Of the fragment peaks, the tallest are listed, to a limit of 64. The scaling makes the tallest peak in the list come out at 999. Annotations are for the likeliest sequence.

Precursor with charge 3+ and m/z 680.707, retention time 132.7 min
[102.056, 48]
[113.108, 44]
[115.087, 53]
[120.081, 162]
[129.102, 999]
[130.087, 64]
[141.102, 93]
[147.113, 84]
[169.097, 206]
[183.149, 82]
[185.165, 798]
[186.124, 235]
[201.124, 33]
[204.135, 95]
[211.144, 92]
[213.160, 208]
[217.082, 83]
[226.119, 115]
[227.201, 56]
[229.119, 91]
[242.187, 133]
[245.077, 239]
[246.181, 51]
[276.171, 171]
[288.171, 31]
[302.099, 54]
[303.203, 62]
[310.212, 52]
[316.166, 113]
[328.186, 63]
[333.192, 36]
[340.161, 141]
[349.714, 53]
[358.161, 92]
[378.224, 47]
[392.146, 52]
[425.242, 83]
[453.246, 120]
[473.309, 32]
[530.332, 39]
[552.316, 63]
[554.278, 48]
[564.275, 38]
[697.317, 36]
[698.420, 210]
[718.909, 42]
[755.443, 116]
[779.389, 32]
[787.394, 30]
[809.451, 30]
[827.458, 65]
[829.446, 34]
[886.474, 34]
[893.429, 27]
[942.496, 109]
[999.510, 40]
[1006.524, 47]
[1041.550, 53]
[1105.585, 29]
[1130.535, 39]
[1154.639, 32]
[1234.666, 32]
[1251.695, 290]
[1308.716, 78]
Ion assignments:
* 147.113 = y1
* 246.181 = y2
* 473.309 = y4
* 698.420 = y6
* 349.714 = y6^2
* 827.458 = y7
* 942.496 = y8
* 1041.550 = y9
* 1154.639 = y10
* 1251.695 = y11
* 718.909 = y12^2
* 213.160 = b2
* 328.186 = b3
* 886.474 = b7
* 129.102 = y1-H2O
* 130.087 = y1-NH3
* 809.451 = y7-H2O
* 1234.666 = y11-NH3
* 185.165 = a2
* 310.212 = int PLV
* 340.161 = int PQN
* 358.161 = int LDE
* 392.146 = int DEF
* 425.242 = int PLVD
* 453.246 = int PQNL
* 552.316 = int PQNLV
* 102.056 = immonium E
* 120.081 = immonium F
Top hit: VLDEFK(cam)PLVDEPQNLVK, likely, 65%; or VLDE(cam)FKPLVDEPQNLVK, unlikely, 10%
These differ only in where the modification sits.
Neutral mass: 2039.099 Da

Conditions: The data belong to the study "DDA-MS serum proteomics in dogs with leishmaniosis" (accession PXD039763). Organism: Canis lupus familiaris. Pooled serum digested with trypsin, optionally ProteoMiner-enriched or SCX-fractionated (100, 200, 400 mM NH4HCO3); iRT peptides added; nanoLC 120 min gradient, Q Exactive Plus DDA Top10. Digestion protease: trypsin.